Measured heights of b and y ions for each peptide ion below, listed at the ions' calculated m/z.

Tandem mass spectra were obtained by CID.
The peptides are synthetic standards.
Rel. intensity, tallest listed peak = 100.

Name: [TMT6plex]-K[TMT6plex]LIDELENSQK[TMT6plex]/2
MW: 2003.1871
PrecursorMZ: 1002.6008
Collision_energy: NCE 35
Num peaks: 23
376.276 8 y1
504.334 4 y2
587.428 22 b1
591.366 10 y3
650.400 1 b7++
700.512 14 b2
705.409 24 y4
707.421 1 b8++
813.596 13 b3
814.967 4 b10++
834.452 8 y5
928.623 100 b4
947.536 17 y6
1057.666 12 b5
1076.578 69 y7
1170.750 8 b6
1191.605 19 y8
1299.792 19 b7
1304.690 12 y9
1413.835 9 b8
1417.774 19 y10
1500.867 3 b9
1628.926 7 b10

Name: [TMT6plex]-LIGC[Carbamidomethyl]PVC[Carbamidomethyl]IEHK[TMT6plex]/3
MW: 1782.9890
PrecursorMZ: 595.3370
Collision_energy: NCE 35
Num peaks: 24
188.642 1 y1++
257.171 18 y2++
321.692 2 y3++
343.254 7 b1
376.276 38 y1
378.234 7 y4++
456.338 9 b2
458.250 21 y5++
507.784 1 y6++
513.360 100 b3
556.310 16 y7++
642.377 34 y3
664.836 9 y9++
673.390 63 b4
704.868 12 b10++
721.378 12 y10++
755.461 30 y4
770.443 2 b5
869.512 30 b6
915.492 16 y5
1014.560 1 y6
1029.542 12 b7
1142.626 5 b8
1271.669 10 b9

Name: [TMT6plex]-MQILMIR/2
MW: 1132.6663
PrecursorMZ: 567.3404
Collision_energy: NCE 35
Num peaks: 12
175.119 17 y1
288.203 5 y2
361.211 16 b1
419.243 5 y3
489.269 26 b2
532.328 12 y4
602.353 44 b3
645.412 14 y5
715.437 72 b4
773.470 34 y6
846.478 100 b5
959.562 37 b6

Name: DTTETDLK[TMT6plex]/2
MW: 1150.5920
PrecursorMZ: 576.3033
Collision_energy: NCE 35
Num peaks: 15
217.082 1 b2
318.130 3 b3
376.276 100 y1
417.742 3 y5++
447.172 23 b4
468.266 27 y6++
489.360 39 y2
518.790 4 y7++
548.220 33 b5
604.387 34 y3
663.247 25 b6
705.434 56 y4
776.331 47 b7
834.477 14 y5
935.525 4 y6